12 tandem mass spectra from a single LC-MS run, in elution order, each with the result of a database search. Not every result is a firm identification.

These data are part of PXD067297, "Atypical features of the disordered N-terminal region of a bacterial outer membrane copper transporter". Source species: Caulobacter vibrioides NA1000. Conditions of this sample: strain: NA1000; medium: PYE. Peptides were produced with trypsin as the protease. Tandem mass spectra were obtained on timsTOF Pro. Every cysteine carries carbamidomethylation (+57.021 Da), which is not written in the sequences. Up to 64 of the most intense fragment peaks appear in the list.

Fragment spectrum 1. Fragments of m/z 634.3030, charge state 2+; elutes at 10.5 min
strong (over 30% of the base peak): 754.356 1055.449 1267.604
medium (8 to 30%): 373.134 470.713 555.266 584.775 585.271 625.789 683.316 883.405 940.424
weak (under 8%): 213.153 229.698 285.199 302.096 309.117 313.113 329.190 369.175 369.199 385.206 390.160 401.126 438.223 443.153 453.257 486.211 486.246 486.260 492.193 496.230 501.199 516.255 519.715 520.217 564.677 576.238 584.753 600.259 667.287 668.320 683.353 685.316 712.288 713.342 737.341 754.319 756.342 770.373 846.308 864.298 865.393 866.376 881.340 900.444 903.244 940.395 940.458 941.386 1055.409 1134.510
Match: SDLPATQFNM(+15.99)K
Posterior probability: 60%
Also possible: nothing close
Marked peaks: 1267.604 prec+; 555.266 y4+; 683.316 y5+; 625.789 prec-NH3++; 713.342 b7+

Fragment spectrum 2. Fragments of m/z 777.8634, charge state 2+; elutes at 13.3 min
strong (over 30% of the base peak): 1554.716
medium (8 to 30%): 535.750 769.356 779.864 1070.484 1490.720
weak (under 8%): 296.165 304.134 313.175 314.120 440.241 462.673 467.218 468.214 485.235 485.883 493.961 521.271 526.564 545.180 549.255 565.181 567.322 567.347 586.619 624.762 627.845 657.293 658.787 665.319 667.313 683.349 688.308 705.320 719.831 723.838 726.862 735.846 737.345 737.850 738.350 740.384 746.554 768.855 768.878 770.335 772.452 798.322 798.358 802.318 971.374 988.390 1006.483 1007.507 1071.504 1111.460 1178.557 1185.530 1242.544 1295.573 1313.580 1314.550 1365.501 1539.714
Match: QLAGDPM(+15.99)SGDTYRK
Posterior probability: 90%
Also possible: nothing close
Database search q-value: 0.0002
Order taken from the database: Q1-L2, P6-D10, T11-K14
Marked peaks: 1554.716 prec+; 769.356 prec-NH3++; 535.750 y9++; 1070.484 y9+; 485.235 b5+; 657.293 y12++; 567.322 y4+; 768.855 prec-H2O++; 1242.544 y11+; 296.165 b3-NH3+; 705.320 y13-NH3++; 1313.580 y12+; 798.358 b8-H2O+; 467.218 b5-H2O+; 665.319 y5-NH3+; 468.214 b5-NH3+; 1185.530 y10+; 1295.573 y12-H2O+; 988.390 b10+; 971.374 b10-NH3+

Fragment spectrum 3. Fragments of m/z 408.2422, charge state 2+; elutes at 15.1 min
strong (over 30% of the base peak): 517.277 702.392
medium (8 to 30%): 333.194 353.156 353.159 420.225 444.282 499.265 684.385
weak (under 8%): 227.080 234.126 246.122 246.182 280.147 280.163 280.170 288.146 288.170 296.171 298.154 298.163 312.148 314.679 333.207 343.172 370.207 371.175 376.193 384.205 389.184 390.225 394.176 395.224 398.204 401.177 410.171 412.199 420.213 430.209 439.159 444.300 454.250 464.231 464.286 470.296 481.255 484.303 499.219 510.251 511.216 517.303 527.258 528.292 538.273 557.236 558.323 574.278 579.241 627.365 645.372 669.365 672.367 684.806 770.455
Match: LGKPSWK
Posterior probability: 99%
Also possible: nothing close
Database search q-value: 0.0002
Order taken from the database: none
Marked peaks: 517.277 y4+; 702.392 y6+; 333.194 y2+; 499.265 y4-H2O+; 420.225 y3+; 684.385 y6-H2O+; 645.372 y5+; 314.679 y5-NH3++; 627.365 y5-H2O+; 669.365 b6+; 370.207 GKPS internal

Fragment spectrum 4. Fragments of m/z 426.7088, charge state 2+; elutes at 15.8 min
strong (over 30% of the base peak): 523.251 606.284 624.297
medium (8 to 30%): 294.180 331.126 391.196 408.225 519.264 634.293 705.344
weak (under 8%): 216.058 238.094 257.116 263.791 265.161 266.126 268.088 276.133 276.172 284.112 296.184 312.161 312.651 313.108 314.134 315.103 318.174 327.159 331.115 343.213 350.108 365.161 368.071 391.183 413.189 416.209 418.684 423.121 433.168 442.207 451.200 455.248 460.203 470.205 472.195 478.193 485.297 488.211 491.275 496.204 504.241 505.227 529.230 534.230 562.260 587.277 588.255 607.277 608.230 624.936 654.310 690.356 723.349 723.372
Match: EVTDNFK
Posterior probability: 98%
Also possible: nothing close
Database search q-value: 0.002
Order taken from the database: F6-K7
Marked peaks: 624.297 y5+; 523.251 y4+; 606.284 y5-H2O+; 408.225 y3+; 705.344 y6-H2O+; 294.180 y2+; 331.126 TDN internal; 391.196 y3-NH3+; 478.193 TDNF internal; 607.277 y5-NH3+; 312.651 y5++; 276.172 y2-H2O+; 723.372 y6+; 312.161 b3-H2O+

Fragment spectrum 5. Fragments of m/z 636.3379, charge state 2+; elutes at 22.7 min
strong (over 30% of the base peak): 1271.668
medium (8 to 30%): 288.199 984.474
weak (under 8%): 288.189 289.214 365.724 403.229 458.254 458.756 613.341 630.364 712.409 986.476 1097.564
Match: GIADGEVARDIR
Posterior probability: 90%
Also possible: nothing close
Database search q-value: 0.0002
Order taken from the database: G1-D4, G5-V7, A8-R9
Marked peaks: 1271.668 prec+; 984.474 b10+; 288.199 y2+; 458.756 y8++ isotope; 458.254 y8++; 403.229 y3+; 613.341 y5-NH3+; 630.364 y5+; 712.409 y6-NH3+; 1097.564 b11+

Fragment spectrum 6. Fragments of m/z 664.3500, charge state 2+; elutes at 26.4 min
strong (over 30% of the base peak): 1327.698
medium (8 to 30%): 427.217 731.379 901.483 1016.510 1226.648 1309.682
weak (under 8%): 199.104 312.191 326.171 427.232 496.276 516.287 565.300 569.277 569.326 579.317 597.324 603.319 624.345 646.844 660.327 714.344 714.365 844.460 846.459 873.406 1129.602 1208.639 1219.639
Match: TPIDGLQSNNIR
Posterior probability: 99%
Also possible: nothing close
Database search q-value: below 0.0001
Order taken from the database: N9-R12
Marked peaks: 1327.698 prec+; 1226.648 y11+; 731.379 y6+; 1016.510 y9+; 901.483 y8+; 427.217 b4+; 603.319 y5+; 565.300 y10++; 1208.639 y11-H2O+; 597.324 b6+; 844.460 y7+; 1129.602 y10+; 569.326 a6+; 579.317 b6-H2O+; 516.287 y4+; 312.191 b3+; 326.171 PID internal; 496.276 PIDGL internal

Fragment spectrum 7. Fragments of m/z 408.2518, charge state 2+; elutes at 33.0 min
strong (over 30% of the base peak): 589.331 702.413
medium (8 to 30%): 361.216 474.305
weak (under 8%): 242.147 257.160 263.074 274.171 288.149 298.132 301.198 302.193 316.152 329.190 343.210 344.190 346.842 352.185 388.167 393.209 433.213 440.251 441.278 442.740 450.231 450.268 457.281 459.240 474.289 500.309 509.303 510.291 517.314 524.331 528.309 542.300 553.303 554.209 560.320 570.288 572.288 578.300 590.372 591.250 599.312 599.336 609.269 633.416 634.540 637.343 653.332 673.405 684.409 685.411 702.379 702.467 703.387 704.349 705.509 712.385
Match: ILDLSVR
Posterior probability: 60%
Also possible: LLDLSVR, probability 30%; LIDLSVR, probability 5%
These differ only by I and L, which have the same mass.
Marked peaks for the leading candidate: 589.331 y5+; 702.413 y6+; 474.305 y4+; 361.216 y3+; 457.281 y4-NH3+; 257.160 y2-NH3+; 344.190 y3-NH3+; 316.152 DLS internal; 684.409 y6-H2O+; 343.210 y3-H2O+

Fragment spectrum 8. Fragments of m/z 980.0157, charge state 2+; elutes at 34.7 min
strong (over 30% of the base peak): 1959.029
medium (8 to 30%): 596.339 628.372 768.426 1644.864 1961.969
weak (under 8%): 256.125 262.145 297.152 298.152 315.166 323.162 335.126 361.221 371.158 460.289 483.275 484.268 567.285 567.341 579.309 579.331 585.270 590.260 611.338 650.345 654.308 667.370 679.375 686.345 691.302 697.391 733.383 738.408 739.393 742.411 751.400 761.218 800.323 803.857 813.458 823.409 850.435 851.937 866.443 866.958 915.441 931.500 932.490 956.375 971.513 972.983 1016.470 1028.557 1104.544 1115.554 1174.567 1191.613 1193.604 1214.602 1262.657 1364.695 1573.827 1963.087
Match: LNSPALTAYNTANPAVVSR
Posterior probability: 99%
Also possible: nothing close
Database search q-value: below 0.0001
Order taken from the database: L1-N2, P4-L6, N10-T11, P14-A15, V17-R19
Marked peaks: 1959.029 prec+; 1644.864 y16+; 628.372 y6+; 768.426 b8+; 596.339 b6+; 361.221 y3+; 1262.657 y12+; 1028.557 y10+; 813.458 y8+; 315.166 b3+; 971.513 prec-NH3++; 679.375 b7-H2O+; 742.411 y7+; 1191.613 y11+; 751.400 b8-NH3+; 697.391 b7+; 866.443 y17++; 460.289 y4+; 297.152 b3-H2O+; 931.500 b9+; 1174.567 y11-NH3+; 579.309 b6-NH3+

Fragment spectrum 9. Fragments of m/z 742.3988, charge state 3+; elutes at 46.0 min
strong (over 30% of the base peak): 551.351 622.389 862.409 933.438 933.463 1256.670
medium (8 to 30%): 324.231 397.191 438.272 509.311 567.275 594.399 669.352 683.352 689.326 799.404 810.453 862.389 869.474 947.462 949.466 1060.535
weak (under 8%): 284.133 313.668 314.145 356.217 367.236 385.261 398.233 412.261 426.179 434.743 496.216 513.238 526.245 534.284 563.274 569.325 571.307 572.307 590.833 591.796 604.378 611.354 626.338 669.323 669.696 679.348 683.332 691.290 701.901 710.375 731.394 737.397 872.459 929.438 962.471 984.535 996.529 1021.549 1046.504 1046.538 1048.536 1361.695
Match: NAAGGAALGAIAGAVIGNNVGSGSAGK
Posterior probability: 90%
Also possible: nothing close
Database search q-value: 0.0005
Order taken from the database: N1-G4, G5-A7, A10-V15, G17-V20, G21-K27
Marked peaks: 1060.535 y12+; 947.462 y11+; 683.352 b9+; 563.274 y7+; 513.238 b7+; 496.216 b7-NH3+; 929.438 y11-H2O+; 314.145 b4+; 626.338 b8+; 571.307 y13-H2O++; 1048.536 b14-H2O+
Probable second peptide in the scan: GGLPLLAPM(+15.99)SEVAGR, 2+, precursor 742.39. Ions: 438.272 b5+; 551.351 b6+; 622.389 b7+; 862.409 y8+; 933.438 y9+; 1256.670 y12+

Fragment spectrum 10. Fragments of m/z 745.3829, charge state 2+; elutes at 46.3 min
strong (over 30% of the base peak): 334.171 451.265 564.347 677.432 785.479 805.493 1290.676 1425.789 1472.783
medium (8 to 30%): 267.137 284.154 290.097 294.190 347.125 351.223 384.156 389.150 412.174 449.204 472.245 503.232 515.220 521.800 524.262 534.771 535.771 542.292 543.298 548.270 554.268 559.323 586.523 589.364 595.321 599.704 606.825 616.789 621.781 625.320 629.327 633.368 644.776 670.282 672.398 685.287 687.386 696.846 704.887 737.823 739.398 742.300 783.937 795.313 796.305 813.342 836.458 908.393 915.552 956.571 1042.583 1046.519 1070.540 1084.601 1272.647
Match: (-17.03)-QISDSGNGALIYLR
Posterior probability: 90%
Also possible: nothing close
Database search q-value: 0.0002
Order taken from the database: Q1-N7, Y12-R14
Marked peaks: 564.347 y4+; 451.265 y3+; 805.493 y7+; 677.432 y5+; 742.300 b8+; 796.305 b9-NH3+; 290.097 SDS internal; 813.342 b9+; 685.287 b7+
Probable second peptide in the scan: TVTM(+15.99)QELINNIAK, 2+, precursor 745.90. Ions: 449.204 b4+; 559.323 y5+; 1042.583 y9+; 1046.519 b9+; 1290.676 y11+

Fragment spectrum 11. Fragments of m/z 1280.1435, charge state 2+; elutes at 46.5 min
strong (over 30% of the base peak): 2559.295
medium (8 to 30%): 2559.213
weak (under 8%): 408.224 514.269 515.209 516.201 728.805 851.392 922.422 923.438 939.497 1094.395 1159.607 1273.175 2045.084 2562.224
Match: QDAAEPAPAAPPAPTAEETLLTEIR
Posterior probability: 60%
Also possible: nothing close
Marked peaks: 2559.295 prec+; 2045.084 y20+; 922.422 b10+; 851.392 b9+; 515.209 b5+

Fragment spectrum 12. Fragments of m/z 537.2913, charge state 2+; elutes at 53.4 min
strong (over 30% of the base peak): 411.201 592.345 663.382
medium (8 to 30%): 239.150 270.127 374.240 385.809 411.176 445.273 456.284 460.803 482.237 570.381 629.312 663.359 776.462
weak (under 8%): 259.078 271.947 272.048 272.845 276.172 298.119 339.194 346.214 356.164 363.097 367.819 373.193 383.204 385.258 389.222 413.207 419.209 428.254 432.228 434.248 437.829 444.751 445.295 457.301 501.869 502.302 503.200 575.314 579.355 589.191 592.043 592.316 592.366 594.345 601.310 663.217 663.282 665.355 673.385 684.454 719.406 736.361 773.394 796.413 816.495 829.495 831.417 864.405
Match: (-17.03)-QWLAFAVQK
Posterior probability: 99%
Also possible: nothing close
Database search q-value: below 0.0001
Order taken from the database: Q1-W2, V7-K9
Marked peaks: 663.382 y6+; 411.201 b3+; 592.345 y5+; 445.273 y4+; 776.462 y7+; 374.240 y3+; 482.237 b4+; 629.312 b5+; 270.127 a2+; 298.119 b2+; 575.314 y5-NH3+; 428.254 y4-NH3+; 601.310 a5+; 383.204 a3+